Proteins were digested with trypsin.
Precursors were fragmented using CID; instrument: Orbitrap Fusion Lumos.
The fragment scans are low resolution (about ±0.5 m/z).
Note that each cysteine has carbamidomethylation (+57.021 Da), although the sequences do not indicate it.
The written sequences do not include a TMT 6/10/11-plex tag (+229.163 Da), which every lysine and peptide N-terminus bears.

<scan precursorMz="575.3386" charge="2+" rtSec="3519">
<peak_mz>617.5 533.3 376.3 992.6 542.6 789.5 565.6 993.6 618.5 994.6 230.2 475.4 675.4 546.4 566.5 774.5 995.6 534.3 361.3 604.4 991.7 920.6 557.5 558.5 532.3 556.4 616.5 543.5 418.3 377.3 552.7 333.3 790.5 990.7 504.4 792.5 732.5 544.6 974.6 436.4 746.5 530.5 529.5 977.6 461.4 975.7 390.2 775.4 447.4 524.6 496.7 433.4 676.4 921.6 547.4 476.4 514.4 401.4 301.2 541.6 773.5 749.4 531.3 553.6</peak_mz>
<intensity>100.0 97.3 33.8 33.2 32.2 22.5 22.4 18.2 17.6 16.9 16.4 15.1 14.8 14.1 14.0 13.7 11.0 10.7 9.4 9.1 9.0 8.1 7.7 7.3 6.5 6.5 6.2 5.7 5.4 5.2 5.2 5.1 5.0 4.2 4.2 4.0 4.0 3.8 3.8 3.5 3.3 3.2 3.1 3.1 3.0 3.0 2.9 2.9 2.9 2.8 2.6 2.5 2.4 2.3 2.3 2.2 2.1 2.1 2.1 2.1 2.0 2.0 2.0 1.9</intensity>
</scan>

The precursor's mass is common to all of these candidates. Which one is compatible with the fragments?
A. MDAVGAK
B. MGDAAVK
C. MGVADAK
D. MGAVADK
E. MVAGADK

Best fit: B
Matched fragment ions of the b and y series: 8 for A, 12 for B, 7 for C, 6 for D and 5 for E.

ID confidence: 0.99
Fragment assignments: a1+ = 333.3 | b1+ = 361.3 | y1+ = 376.3 | y1+ 13C = 377.3 | a2+ = 390.2 | b2+ = 418.3 | y2+ = 475.4 | y2+ 13C = 476.4 | b3+ = 533.3 | b3+ 13C = 534.3 | y3+ = 546.4 | y3+ 13C = 547.4 | b4+ = 604.4 | y4+ = 617.5 | y4+ 13C = 618.5 | b5+ = 675.4 | b5+ 13C = 676.4 | y5+ = 732.5 | a6+ = 746.5 | b6+ = 774.5 | b6+ 13C = 775.4 | y6+ = 789.5 | y6+ 13C = 790.5